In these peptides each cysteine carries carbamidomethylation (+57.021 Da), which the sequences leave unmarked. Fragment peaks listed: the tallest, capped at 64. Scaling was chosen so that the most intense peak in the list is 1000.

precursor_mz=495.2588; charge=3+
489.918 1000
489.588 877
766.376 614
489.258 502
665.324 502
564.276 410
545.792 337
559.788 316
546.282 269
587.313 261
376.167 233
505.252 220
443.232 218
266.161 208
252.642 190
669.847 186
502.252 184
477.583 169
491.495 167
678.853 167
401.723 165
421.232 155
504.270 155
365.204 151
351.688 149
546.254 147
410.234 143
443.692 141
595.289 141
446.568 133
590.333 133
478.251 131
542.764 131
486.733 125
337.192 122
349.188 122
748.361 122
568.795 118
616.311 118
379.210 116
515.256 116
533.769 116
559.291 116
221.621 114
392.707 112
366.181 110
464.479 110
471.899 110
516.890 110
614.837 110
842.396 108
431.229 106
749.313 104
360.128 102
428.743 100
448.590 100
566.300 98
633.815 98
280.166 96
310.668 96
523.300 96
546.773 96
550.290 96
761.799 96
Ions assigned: 252.642: b4-H2O(2+), 266.161: int. HK, 349.188: y3, 376.167: b3-H2O, 410.234: b7(2+), 489.258: precursor-H2O(3+), 489.588: precursor-NH3(3+), 489.918: precursor-NH3(3+)+i, 504.270: b9(2+), 505.252: b4-NH3, 545.792: y11(2+), 559.291: b11-H2O(2+), 559.788: b11-NH3(2+), 564.276: y6, 633.815: b12(2+), 665.324: y7, 669.847: y13-NH3(2+), 748.361: y8-H2O, 766.376: y8
Assignment: QQHKPVTTSGAMAK (99%)
PTMs: none
Calculated monoisotopic mass: 1482.7613 Da
Cleavages seen: 7 of 13
Neutral mass: 1482.755 Da
Residues the ladder does not order: Q1-H3, K4-V6, G10-A11, A13-K14

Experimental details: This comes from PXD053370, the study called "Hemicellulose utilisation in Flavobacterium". Material from Flavobacterium sp. F52 was analysed. Sample details: strain: DSM2064 (UW101); material: whole cells; medium: minimal A medium with xyloglucan. Proteolytic enzyme: trypsin. The mass spectrometer was Orbitrap Fusion.